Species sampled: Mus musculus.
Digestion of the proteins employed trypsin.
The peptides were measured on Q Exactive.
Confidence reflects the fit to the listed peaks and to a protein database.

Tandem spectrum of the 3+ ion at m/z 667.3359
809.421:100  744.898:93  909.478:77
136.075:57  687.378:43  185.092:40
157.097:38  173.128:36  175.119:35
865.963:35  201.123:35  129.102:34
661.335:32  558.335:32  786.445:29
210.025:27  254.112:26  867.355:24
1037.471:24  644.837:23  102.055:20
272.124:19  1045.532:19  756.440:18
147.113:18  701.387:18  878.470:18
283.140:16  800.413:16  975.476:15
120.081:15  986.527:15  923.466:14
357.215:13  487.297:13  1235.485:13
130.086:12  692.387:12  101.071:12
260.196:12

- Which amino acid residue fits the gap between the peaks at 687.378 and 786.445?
  The observed gap, 99.067, agrees with the residue mass of valine (V), 99.068.

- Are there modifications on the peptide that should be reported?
  No, nothing to report.

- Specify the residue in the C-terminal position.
  Residue: arginine (R).

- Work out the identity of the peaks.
  101.071 (imm. Q), 102.055 (a(1)), 175.119 (y(1)), 487.297 (y(4)), 558.335 (y(5)), 661.335 (precursor-H2O^3), 687.378 (y(6)), 692.387 (y(12)^2), 756.440 (y(13)^2), 786.445 (y(7)), 878.470 (y(15)^2), 986.527 (y(9))

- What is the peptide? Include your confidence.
  1) EDDEKRIQAEVEAQLAR, 99%

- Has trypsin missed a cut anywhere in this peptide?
  Number missed: 2, directly after K5 and R6.

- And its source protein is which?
  Unconventional myosin-VI (Myo6, Q64331), residues 975 to 991.

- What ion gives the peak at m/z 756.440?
  m/z 756.440 is identified as y(13)^2, representing the last 13 residues (KRIQAEVEAQLAR), charge 2+.